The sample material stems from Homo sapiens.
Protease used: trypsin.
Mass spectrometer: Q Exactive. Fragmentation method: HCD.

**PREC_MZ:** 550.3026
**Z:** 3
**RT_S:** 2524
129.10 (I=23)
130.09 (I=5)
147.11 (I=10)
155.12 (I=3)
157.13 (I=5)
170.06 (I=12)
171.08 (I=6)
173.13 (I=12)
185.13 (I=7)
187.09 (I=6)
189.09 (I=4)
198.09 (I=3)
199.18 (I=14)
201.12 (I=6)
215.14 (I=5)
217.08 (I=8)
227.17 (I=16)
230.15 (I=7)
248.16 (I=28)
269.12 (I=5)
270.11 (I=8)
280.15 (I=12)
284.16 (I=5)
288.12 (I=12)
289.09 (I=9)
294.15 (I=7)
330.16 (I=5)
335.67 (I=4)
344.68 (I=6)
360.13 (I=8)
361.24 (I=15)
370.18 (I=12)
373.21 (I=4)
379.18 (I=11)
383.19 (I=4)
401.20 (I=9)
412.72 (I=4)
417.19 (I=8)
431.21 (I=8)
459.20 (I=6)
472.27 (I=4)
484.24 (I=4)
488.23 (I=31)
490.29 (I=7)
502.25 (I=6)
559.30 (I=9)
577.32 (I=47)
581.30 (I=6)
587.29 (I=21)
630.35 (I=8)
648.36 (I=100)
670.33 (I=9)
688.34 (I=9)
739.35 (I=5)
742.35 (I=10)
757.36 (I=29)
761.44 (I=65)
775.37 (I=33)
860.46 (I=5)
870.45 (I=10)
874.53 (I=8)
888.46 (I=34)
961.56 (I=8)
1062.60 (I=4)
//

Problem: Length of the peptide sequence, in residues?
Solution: 16 residues long.

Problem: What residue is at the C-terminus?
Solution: K (lysine).

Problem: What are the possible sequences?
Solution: KAGC(cam)AVTSLLASELTK
Confidence: high, 99%

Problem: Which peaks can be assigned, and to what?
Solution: {"129.10": "y1-H2O", "130.09": "y1-NH3", "147.11": "y1", "157.13": "int(LA-CO)", "171.08": "int(TS-H2O)", "173.13": "int(VT-CO)", "185.13": "int(LA)", "189.09": "int(TS)", "199.18": "int(LL-CO)", "201.12": "int(VT)", "215.14": "int(LT)", "217.08": "int(SE)", "227.17": "int(LL)", "230.15": "y2-H2O", "248.16": "y2", "270.11": "int(ASE-H2O)", "280.15": "y5-H2O++", "288.12": "int(ASE)", "289.09": "int(AGC(cam))", "294.15": "b6++", "330.16": "int(SEL)", "335.67": "b7-H2O++", "344.68": "b7++", "360.13": "int(AGC(cam)A)", "361.24": "y3", "379.18": "b8-H2O++", "401.20": "int(LASE)", "417.19": "b4", "472.27": "y4-H2O", "488.23": "b5", "490.29": "y4", "559.30": "y5-H2O", "577.32": "y5", "587.29": "b6", "630.35": "y6-H2O", "648.36": "y6", "670.33": "b7-H2O", "688.34": "b7", "757.36": "b8-H2O", "761.44": "y7", "775.37": "b8", "860.46": "a9", "870.45": "b9-H2O", "874.53": "y8", "888.46": "b9", "961.56": "y9", "1062.60": "y10"}